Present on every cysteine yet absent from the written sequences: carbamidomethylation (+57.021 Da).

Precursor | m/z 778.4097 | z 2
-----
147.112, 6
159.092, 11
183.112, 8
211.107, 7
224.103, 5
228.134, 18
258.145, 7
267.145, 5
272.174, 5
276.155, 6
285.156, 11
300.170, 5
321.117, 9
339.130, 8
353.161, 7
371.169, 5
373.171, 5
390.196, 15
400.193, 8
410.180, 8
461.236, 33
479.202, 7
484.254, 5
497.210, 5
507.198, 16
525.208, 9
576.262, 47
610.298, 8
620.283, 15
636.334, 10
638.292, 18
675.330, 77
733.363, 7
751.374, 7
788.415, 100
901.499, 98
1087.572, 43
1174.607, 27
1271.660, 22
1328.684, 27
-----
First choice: INGPSWLIVDANEK - 99%
Molecular formula: C70H110N18O22
Backbone bonds with an ion: 12 of 13
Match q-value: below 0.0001
Source protein: Amine oxidase domain-containing protein (SMACR_02507, A0A8S8ZV60)
Peptide ends: one end was not made by the enzyme
Assigned peaks:
y7: 788.415
y8: 901.499
y6: 675.330
y5: 576.262
y9: 1087.572
y4: 461.236
y12: 1328.684
y10: 1174.607
y11: 1271.660
b2: 228.134
b6-NH3: 638.292
y3: 390.196
immonium W: 159.092
b3: 285.156
y11(2+): 636.334
y2-H2O: 258.145
b2-NH3: 211.107
int PSW-H2O: 353.161
b7-NH3: 751.374
y2: 276.155
y1: 147.112
y3-NH3: 373.171
int PSW: 371.169
int PSWL: 484.254
int WL-CO: 272.174
b3-H2O: 267.145
int WL: 300.170

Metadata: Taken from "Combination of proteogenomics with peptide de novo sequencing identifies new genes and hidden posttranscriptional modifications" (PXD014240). Sample species: Sordaria macrospora. Sample conditions: strain: R19027 (wild type); genotype: wild type; genome: PRJNA391581; material: mycelium; time: 7 days; medium: BMM liquid medium; method: trypsin digestion, pH 8. The proteins underwent trypsin digestion.